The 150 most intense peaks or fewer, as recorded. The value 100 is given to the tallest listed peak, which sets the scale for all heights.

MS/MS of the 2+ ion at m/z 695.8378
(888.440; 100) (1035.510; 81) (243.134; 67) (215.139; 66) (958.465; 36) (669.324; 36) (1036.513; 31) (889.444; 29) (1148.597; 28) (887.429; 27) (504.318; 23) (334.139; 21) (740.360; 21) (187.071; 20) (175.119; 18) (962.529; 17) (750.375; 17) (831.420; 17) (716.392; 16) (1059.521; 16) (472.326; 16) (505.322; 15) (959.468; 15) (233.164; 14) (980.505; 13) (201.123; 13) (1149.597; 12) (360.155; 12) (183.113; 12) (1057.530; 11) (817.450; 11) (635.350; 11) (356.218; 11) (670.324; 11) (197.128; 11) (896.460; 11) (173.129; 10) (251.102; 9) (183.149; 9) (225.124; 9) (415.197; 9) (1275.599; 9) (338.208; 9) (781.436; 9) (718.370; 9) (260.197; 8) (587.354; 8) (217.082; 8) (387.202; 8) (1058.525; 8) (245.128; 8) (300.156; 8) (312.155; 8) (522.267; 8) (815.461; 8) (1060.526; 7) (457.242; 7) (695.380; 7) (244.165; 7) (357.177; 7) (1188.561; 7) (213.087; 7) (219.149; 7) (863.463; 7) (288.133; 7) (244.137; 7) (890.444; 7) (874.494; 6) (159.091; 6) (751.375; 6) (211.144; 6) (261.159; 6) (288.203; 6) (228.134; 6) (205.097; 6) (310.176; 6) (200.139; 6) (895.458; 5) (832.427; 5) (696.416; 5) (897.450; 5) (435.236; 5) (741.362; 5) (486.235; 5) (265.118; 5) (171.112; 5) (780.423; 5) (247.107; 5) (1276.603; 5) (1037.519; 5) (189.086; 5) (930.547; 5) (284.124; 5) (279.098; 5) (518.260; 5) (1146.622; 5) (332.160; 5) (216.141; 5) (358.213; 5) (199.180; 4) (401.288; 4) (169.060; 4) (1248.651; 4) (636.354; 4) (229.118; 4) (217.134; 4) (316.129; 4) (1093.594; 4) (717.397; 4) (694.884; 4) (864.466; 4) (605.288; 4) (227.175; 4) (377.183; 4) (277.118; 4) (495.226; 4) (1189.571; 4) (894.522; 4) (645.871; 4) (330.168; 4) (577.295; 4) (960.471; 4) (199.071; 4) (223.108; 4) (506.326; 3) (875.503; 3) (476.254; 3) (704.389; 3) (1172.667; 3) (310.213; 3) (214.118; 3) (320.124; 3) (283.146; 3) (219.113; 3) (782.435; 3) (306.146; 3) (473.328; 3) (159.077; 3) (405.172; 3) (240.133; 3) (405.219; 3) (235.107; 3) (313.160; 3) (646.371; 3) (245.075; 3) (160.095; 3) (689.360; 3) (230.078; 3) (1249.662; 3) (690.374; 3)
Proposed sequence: EGFVAFAPDFYK
Est. probability: 0.99
Formula: C69H91N13O18; Mass error: +0.4 ppm; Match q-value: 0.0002; Organism: Aquifex aeolicus; Neutral mass: 1389.661 Da; Peptide ends: one end was not made by the enzyme
Peaks accounted for:
m/z 310.176: y2
m/z 457.242: y3
m/z 669.324: y5
m/z 740.360: y6
m/z 887.429: y7
m/z 958.465: y8
m/z 1057.530: y9
m/z 187.071: b2
m/z 334.139: b3
m/z 169.060: b2-H2O
m/z 316.129: b3-H2O
m/z 415.197: b4-H2O
m/z 486.235: b5-H2O
m/z 159.077: a2
m/z 306.146: a3
m/z 670.324: y5 13C
m/z 741.362: y6 13C
m/z 959.468: y8 13C
m/z 960.471: y8 13C2
m/z 1058.525: y9 13C

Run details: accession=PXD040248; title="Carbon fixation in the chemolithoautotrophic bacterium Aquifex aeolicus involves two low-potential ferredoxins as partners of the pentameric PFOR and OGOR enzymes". Sample source (organism): Aquifex aeolicus. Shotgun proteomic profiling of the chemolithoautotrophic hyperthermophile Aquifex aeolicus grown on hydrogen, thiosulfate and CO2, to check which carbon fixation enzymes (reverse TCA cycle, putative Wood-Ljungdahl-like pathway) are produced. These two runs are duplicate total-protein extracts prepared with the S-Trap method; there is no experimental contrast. Conditions of this sample: strain: VF5; material: cells; medium: SME mineral medium with thiosulfate under H2/CO2; time: late exponential phase; extract: total protein extract (5% SDS), S-Trap digestion. Digestion enzyme: trypsin. Instrument used: Q Exactive. Fragmentation used: HCD.